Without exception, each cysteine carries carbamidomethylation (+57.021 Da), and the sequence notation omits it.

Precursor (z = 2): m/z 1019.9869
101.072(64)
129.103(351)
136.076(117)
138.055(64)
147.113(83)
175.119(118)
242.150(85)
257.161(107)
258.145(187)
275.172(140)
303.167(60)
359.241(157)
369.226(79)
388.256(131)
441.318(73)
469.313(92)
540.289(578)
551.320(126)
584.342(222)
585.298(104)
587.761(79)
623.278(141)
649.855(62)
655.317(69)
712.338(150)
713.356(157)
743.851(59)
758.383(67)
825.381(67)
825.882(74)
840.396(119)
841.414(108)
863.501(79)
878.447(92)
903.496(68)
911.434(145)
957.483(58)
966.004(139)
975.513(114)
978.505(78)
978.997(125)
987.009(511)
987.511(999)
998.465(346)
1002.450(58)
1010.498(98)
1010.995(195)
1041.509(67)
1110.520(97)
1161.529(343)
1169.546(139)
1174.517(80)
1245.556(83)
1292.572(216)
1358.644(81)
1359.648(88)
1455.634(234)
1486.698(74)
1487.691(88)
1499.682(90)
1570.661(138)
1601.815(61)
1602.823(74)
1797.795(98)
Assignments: [(175.119, "y1"), (369.226, "y3"), (540.289, "y6"), (655.317, "y7"), (712.338, "y8"), (840.396, "y9"), (911.434, "y10"), (998.465, "y11"), (1161.529, "y12"), (1292.572, "y13"), (1455.634, "y14"), (1570.661, "y15"), (1797.795, "y18"), (469.313, "b5"), (584.342, "b6"), (878.447, "b8"), (1041.509, "b9"), (1499.682, "b14"), (1110.520, "b10-H2O"), (441.318, "a5"), (101.072, "imm(Q)"), (136.076, "imm(Y)")]
Assignment: KLGGLDYMYSAQGN[Deamidated]GGGPPR
Match confidence: high
Calculated monoisotopic mass: 2037.9578 Da | Mass error: +0.7 ppm | Bonds covered: 13 of 19 | Organism: Homo sapiens | Residues whose order the peaks leave open: K1-L2, G3-L5

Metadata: Organism of origin: Homo sapiens. Fragmentation mode: HCD.